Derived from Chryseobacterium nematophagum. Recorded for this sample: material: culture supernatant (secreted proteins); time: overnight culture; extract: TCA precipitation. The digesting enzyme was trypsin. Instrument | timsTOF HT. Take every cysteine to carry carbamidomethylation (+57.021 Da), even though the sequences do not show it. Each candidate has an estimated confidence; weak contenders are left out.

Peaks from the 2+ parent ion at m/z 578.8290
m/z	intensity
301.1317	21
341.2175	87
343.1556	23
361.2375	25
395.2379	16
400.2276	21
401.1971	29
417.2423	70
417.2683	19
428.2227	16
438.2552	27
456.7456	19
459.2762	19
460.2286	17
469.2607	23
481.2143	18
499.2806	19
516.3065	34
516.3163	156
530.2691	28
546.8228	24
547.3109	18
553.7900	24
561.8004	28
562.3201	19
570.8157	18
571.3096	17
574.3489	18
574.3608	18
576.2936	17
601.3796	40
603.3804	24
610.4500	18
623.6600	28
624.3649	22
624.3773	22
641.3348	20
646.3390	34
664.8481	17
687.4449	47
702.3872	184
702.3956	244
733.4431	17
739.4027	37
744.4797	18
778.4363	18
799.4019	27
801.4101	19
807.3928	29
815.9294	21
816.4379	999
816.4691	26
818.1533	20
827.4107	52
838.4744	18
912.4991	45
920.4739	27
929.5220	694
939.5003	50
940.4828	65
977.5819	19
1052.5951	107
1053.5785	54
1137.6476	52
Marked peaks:
301.1317,internal NW
341.2175,b3
417.2423,y3
456.7456,y7-17(2+)
499.2806,y4-17
516.3163,y4
641.3348,b5
702.3956,y5
799.4019,y6-17
816.4379,y6
912.4991,y7-17
929.5220,y7
Peptide call: NLINWVLER 0.99
Modifications: none | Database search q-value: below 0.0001